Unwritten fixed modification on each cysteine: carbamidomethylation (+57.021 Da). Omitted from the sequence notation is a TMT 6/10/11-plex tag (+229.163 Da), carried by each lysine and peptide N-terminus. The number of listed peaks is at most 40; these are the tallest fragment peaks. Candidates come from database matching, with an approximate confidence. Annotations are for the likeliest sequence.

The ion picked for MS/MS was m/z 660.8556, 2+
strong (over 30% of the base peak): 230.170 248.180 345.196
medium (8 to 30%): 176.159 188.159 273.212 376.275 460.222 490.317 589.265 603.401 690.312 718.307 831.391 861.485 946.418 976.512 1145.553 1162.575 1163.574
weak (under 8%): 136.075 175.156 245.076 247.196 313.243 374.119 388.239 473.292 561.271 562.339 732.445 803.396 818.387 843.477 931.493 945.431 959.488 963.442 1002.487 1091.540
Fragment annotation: [(376.28, "y1 +K"), (490.32, "y2 +N"), (603.40, "y3 +L"), (732.45, "y4 +E"), (861.49, "y5 +E"), (976.51, "y6 +D"), (345.20, "b1 +N(+0.98)"), (460.22, "b2 +D"), (589.27, "b3 +E"), (718.31, "b4 +E"), (831.39, "b5 +L"), (945.43, "b6 +N"), (473.29, "y2-NH3"), (843.48, "y5-H2O"), (959.49, "y6-NH3"), (561.27, "a3"), (690.31, "a4"), (803.40, "a5"), (245.08, "DE internal"), (374.12, "DEE internal"), (230.17, "intact tag")]
Candidate: N(+0.98)DEELNK
Estimated confidence: 0.99
PTMs: deamidation on N1
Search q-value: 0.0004
Neutral mass: 1319.697 Da

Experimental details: Sample origin: Homo sapiens. The sample: strain: KKU-213; material: biliary tract cancer cells; extract: whole proteome. The proteins had been digested by trypsin. The mass spectrometer used for acquisition was Q Exactive.